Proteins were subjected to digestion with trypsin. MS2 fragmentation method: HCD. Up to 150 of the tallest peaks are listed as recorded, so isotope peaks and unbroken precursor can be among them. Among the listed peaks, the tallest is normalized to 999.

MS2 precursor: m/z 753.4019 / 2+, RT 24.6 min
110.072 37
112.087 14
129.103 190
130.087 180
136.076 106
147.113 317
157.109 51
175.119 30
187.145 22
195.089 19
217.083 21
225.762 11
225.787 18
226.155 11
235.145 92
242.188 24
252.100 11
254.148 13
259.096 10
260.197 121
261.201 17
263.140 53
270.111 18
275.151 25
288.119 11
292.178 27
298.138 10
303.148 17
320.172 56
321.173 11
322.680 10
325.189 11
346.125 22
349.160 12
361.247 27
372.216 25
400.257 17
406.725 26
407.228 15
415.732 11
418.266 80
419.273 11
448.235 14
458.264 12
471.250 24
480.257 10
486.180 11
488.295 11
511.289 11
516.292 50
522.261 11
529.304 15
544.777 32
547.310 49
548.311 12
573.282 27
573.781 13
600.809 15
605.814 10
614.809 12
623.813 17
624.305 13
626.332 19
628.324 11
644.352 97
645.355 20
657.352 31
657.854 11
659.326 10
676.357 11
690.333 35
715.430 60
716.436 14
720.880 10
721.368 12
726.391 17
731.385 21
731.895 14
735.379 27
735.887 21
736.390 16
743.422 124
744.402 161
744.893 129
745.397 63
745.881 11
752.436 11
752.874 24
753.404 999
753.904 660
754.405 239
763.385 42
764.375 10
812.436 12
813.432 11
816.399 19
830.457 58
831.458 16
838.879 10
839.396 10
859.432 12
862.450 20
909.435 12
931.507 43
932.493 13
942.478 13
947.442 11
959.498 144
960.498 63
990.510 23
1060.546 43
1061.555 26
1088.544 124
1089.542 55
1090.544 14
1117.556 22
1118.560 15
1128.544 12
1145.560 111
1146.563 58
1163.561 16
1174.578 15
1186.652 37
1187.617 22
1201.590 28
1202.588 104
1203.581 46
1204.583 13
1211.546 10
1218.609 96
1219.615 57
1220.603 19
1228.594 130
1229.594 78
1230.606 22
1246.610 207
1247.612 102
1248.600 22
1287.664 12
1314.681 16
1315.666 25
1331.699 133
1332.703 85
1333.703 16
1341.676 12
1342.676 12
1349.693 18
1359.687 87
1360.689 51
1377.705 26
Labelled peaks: 147.11 y1, 260.20 y2, 361.25 y3, 418.27 y4, 547.31 y5, 676.36 y6, 763.39 y7, 862.45 y8, 990.51 y9, 1186.65 y11, 1349.69 y12, 320.17 b2, 516.29 b4, 644.35 b5, 743.42 b6, 372.22 b6^2, 830.46 b7, 415.73 b7^2, 959.50 b8, 480.26 b8^2, 1088.54 b9, 544.78 b9^2, 1145.56 b10, 573.28 b10^2, 1246.61 b11, 623.81 b11^2, 1359.69 b12, 129.10 y1-18, 130.09 y1-17, 242.19 y2-18, 400.26 y4-18, 529.30 y5-18, 659.33 y6-17, 1331.70 y12-18, 303.15 b2-17, 626.33 b5-18, 726.39 b6-17, 812.44 b7-18, 406.73 b7-18^2, 942.48 b8-17, 471.25 b8-18^2, 1128.54 b10-17, 1228.59 b11-18, 614.81 b11-18^2, 1341.68 b12-18, 1342.68 b12-17, 292.18 a2, 715.43 a6, 931.51 a8, 1060.55 a9, 1218.61 a11, 744.40 prec-18^2, 744.89 prec-17^2, 753.40 prec^2, 217.08 internal SE, 270.11 internal EGT-18, 288.12 internal EGT, 325.19 internal PVQ, 346.13 internal SEE, 511.29 internal PVQVS, 112.09 immonium R-17, 136.08 immonium Y, 261.20 y2 iso1, 321.17 b2 iso1, 407.23 b7-18^2 iso1, 419.27 y4 iso1, 548.31 y5 iso1, 573.78 b10^2 iso1, 645.36 b5 iso1, 716.44 a6 iso1, 745.40 prec-17^2 iso1, 753.90 prec^2 iso1, 754.41 prec^2 iso2, 831.46 b7 iso1, 960.50 b8 iso1, 1061.56 a9 iso1, 1089.54 b9 iso1, 1090.54 b9 iso2, 1146.56 b10 iso1, 1219.62 a11 iso1, 1229.59 b11-18 iso1, 1230.61 b11-18 iso2, 1247.61 b11 iso1, 1332.70 y12-18 iso1, 1333.70 y12-18 iso2, 1360.69 b12 iso1
Candidate peptides:
1. RYPVQVSEEGTIK | 0.99
Calculated monoisotopic mass: 1504.7886 Da | Precursor error: +0.5 ppm | Share of listed intensity explained: 83% | Bonds covered: 11 of 12 | Observed mass: 1504.789 Da